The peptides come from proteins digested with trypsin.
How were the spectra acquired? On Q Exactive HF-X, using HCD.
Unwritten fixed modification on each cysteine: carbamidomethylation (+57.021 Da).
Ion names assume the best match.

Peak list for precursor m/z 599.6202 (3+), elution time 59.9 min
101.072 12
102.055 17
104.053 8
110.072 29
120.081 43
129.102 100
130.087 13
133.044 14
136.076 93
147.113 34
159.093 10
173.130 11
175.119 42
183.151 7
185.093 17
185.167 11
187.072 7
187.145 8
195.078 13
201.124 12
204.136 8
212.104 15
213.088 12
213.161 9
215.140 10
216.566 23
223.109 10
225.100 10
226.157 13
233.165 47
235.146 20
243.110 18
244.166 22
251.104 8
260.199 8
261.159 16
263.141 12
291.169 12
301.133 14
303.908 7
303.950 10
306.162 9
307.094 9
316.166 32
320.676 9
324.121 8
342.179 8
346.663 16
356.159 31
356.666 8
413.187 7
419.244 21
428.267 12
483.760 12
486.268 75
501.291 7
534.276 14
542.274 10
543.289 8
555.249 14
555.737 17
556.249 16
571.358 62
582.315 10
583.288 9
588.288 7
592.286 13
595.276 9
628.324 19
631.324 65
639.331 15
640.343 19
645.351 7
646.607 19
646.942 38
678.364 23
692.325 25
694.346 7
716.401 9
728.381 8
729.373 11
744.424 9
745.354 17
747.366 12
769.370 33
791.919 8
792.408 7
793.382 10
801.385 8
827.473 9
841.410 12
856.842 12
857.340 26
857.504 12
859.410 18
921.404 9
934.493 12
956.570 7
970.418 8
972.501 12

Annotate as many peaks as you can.
102.055 = immonium E; 104.053 = immonium M; 110.072 = immonium H; 175.119 = y(1); 195.078 = b(2)-NH3; 212.104 = b(2); 306.162 = y(2); 316.166 = y(5)++; 324.121 = b(3)-NH3; 413.187 = b(7)++; 419.244 = y(3); 534.276 = y(4); 631.324 = y(5); 793.382 = y(13)++; 841.410 = y(7)-H2O; 859.410 = y(7); 921.404 = b(8)-NH3; 972.501 = y(8)

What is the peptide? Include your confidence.
NPEISHM[+15.9949]LNNPDIMR, 99%

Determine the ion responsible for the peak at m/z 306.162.
m/z 306.162 is assigned as y(2), that is, the last 2 residues (MR), charge 1+.

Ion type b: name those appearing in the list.
b2 and b7.

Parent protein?
Ubiquilin-1 (Ubqln1, Q8R317), residues 213 to 227.

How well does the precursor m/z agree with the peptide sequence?
Calculation gives m/z 599.6188, hence an error of +2.4 ppm.